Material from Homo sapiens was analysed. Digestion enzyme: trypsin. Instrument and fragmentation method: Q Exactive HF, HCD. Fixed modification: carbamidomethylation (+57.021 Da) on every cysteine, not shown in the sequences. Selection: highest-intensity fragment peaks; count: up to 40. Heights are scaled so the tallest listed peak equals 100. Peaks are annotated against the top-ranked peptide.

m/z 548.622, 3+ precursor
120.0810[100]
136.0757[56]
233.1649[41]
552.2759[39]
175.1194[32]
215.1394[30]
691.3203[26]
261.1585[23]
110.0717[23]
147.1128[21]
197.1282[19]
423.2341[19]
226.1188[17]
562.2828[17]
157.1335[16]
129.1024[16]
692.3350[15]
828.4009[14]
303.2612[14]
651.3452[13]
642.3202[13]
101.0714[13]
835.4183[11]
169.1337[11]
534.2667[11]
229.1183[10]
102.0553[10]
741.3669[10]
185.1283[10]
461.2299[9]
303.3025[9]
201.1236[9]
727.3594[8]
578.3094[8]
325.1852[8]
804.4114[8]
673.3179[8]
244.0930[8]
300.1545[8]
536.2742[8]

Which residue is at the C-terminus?
K (lysine).

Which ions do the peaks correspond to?
y1 +K (147.1128), y4 +GQE (461.2299), y5 +T (562.2828), y6 +E (691.3203), y7 +L (804.4114), y10 2+ +ADL (552.2759), b2 +AL (185.1283), b7 (727.3594), y1-H2O (129.1024), y6-H2O (673.3179), a2 (157.1335), DLA internal (300.1545), imm(Q) (101.0714), imm(E) (102.0553)

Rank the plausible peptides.
ALQDLADLLETGQEK 99%

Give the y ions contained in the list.
y1, y4, y5, y6, y7 and y10.